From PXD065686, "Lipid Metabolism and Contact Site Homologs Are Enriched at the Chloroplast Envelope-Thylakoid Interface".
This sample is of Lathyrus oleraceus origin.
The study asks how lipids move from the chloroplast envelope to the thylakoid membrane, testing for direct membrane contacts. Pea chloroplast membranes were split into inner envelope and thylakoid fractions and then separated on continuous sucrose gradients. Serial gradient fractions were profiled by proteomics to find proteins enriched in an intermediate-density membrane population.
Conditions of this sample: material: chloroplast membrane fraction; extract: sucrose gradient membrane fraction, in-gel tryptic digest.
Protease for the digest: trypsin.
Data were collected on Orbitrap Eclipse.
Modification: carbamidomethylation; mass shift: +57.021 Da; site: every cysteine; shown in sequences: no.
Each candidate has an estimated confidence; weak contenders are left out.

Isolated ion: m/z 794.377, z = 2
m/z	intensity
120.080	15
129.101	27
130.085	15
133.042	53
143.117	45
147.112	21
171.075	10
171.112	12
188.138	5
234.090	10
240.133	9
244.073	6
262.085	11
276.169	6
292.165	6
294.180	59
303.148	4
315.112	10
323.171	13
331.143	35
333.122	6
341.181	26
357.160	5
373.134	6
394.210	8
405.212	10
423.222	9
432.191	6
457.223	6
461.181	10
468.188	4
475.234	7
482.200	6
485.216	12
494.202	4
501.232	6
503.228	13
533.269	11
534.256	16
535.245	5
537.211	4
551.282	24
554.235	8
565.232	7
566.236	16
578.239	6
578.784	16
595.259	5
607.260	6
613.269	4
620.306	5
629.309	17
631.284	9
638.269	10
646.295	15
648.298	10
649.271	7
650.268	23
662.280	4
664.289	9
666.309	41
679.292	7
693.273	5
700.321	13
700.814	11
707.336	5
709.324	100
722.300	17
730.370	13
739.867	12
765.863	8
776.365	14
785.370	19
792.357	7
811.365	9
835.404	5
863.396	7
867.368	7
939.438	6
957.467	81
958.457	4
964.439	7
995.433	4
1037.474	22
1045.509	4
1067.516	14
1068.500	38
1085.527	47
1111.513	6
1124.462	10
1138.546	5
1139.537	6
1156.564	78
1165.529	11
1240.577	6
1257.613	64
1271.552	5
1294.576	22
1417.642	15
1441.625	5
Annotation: 120.08 immonium F, 129.10 y1-H2O, 130.09 y1-NH3, 133.04 immonium C(cam), 143.12 a2, 147.11 y1, 171.11 b2, 234.09 int. CT-CO, 244.07 int. CT-H2O, 262.09 int. CT, 276.17 y2-H2O, 292.17 int. YK, 294.18 y2, 303.15 a3, 315.11 int. CTA-H2O, 331.14 b3, 333.12 int. CTA, 373.13 int. DQE, 405.21 y3-H2O, 423.22 y3, 432.19 b4, 461.18 int. CTAQ, 475.23 a5, 485.22 b5-H2O, 501.23 int. KDQE, 503.23 b5, 533.27 y4-H2O, 534.26 y4-NH3, 551.28 y4, 578.78 y9²⁺, 620.31 y10-H2O²⁺, 629.31 y10²⁺, 631.28 b6, 648.30 y5-H2O, 666.31 y5, 700.32 y11-H2O²⁺, 700.81 y11-NH3²⁺, 709.32 y11²⁺, 765.86 y12²⁺, 785.37 parent-H2O²⁺, 957.47 y7, 1037.47 b9, 1067.52 y8-H2O, 1068.50 y8-NH3, 1085.53 y8, 1138.55 y9-H2O, 1139.54 y9-NH3, 1156.56 y9, 1165.53 b10, 1240.58 y10-NH3, 1257.61 y10, 1294.58 b11, 1417.64 y11
Assignment: GLCTAQYKDQEFK
Match confidence: 0.99
Modified residues: only the fixed ones
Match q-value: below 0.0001
Precursor neutral mass: 1586.739 Da
Order not fixed by the main ion series: Y7-K8